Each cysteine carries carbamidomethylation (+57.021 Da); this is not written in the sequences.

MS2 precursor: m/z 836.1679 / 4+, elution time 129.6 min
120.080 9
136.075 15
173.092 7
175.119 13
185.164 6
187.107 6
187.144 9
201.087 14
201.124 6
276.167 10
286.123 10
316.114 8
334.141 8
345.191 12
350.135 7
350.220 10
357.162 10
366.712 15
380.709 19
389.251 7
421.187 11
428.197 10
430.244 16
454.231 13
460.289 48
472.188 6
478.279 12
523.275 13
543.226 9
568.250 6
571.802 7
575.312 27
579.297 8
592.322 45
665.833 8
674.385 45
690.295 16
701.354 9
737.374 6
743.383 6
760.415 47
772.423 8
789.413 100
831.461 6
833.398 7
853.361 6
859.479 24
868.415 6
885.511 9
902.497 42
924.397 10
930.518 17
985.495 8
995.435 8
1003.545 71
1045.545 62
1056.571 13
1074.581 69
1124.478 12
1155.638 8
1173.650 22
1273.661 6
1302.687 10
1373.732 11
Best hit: VLHQNPAVADPMGAAFDYAAEVATIDVDALTR - high, 99%
Modifications: none | Formula: C147H229N39O48S | Mass error: +0.8 ppm | Explained intensity: 83% | Bonds covered: 24 of 31 | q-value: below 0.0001 | From protein: Catalase-peroxidase (katG, P9WIE5) | Position in protein: 47-78 | Order not shown by the fragments: V1-H3, M12-G13, A15-A19
Peaks accounted for: y1 175.119 | y2 276.167 | y3 389.251 | y4 460.289 | y5 575.312 | y6 674.385 | y7 789.413 | y8 902.497 | y9 1003.545 | y10 1074.581 | y11 1173.650 | y12 1302.687 | y13 1373.732 | b3 350.220 | b4 478.279 | b5 592.322 | b6++ 345.191 | b7 760.415 | b7++ 380.709 | b8 859.479 | b8++ 430.244 | b9 930.518 | b10 1045.545 | b10++ 523.275 | b11++ 571.802 | b13++ 665.833 | b14++ 701.354 | y10-H2O 1056.571 | y11-H2O 1155.638 | b7-NH3 743.383 | a2 185.164 | AT internal 173.092 | AE internal 201.087 | PMG internal 286.123 | AFD internal 334.141 | DYA internal 350.135 | PMGA internal 357.162 | PMGAA internal 428.197 | PAVAD internal 454.231 | imm. F 120.080 | imm. Y 136.075

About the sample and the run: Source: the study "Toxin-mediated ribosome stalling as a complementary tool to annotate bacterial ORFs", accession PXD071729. Sample: Mycobacterium tuberculosis H37Rv. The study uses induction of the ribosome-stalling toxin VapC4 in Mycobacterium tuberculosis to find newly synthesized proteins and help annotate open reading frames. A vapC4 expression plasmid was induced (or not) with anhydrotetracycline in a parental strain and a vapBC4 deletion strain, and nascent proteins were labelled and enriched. Enzymatic digestion was performed using trypsin. The experiment used Orbitrap Eclipse as its mass spectrometer.